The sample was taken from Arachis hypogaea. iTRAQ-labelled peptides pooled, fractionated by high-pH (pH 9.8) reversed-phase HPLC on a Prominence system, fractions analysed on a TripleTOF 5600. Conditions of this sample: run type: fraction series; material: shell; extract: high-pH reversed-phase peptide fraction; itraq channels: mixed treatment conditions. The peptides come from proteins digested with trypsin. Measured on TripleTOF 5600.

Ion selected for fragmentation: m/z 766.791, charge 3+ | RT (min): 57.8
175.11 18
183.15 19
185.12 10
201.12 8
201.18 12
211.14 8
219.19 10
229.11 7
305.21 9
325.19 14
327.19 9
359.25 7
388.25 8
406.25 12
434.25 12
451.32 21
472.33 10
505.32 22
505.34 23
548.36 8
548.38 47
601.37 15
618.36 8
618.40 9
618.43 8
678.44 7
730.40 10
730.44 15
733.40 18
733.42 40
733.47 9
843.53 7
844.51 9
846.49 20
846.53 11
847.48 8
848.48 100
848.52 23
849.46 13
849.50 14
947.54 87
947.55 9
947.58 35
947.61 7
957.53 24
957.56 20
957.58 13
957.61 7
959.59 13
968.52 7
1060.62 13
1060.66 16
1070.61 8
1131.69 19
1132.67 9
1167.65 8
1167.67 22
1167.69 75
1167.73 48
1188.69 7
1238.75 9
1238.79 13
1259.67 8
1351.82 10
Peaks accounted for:
y4: 472.33
y5 +E: 601.37
y6 +E: 730.40
y8 +NL: 957.53
y9 +L: 1070.61
y10 +P: 1167.67
b1 +[+304.2054]-T: 406.25
b2 +V: 505.34
b3 +I: 618.40
b5 +DD: 848.48
b6 +V: 947.54
b7 +L: 1060.62
int PLN: 325.19
intact tag: 305.21
Peptide call: [+304.2054]-TVIDDVLAPLNLEEIAIR, probability 0.99
Modifications: an iTRAQ 8-plex tag on the N-terminus | Explained intensity: 32% | Cleavages seen: 12 of 17 | From protein: MI domain-containing protein (Ahy_B01g054119, A0A445ATC1) | Residues: 527-544 | Taxon: Arachis hypogaea | Residues the ladder does not order: N11-L12, I15-R18